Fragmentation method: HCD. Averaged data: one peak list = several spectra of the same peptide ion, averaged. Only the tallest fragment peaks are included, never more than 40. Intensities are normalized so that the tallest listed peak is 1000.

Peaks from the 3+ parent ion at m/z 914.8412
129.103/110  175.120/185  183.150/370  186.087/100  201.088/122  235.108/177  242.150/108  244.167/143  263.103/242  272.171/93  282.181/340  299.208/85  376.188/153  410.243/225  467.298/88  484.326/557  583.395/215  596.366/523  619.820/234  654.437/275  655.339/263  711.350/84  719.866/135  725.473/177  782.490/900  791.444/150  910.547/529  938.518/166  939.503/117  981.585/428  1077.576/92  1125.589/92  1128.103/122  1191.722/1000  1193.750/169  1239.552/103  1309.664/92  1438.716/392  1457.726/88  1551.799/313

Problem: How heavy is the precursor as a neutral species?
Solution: Subtract 1.00728 from the m/z and multiply the result by 3: 2741.502 Da.

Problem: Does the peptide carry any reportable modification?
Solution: Yes, record deamidation on Q4.

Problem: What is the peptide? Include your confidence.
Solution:
  NALQ(deam)LLHFWNAEIPLAQGAAVPLVR [0.90]
  N(deam)ALQLLHFWNAEIPLAQGAAVPLVR [0.05]

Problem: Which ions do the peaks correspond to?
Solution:
* 1191.722 = y12
* 782.490 = y8
* 484.326 = y4
* 910.547 = y9
* 596.366 = y12^2
* 981.585 = y10
* 1438.716 = b12
* 282.181 = internal PLA
* 1551.799 = b13
* 654.437 = y6
* 655.339 = b11^2
* 619.820 = b10^2
* 410.243 = internal PLAQ
* 583.395 = y5
* 175.120 = y1
* 725.473 = y7
* 938.518 = b8
* 791.444 = b7
* 719.866 = b12^2
* 201.088 = internal AE
* 242.150 = internal AAV
* 186.087 = b2
* 1309.664 = b11
* 467.298 = y4-NH3
* 711.350 = b12-NH3^2

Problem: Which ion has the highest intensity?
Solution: Ion y12 is the peak at m/z 1191.722: the last 12 residues (PLAQGAAVPLVR), charge 1+.

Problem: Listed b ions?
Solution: b2, b7, b8, b10, b11, b12 and b13.

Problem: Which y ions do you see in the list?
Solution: y1, y4, y5, y6, y7, y8, y9, y10 and y12.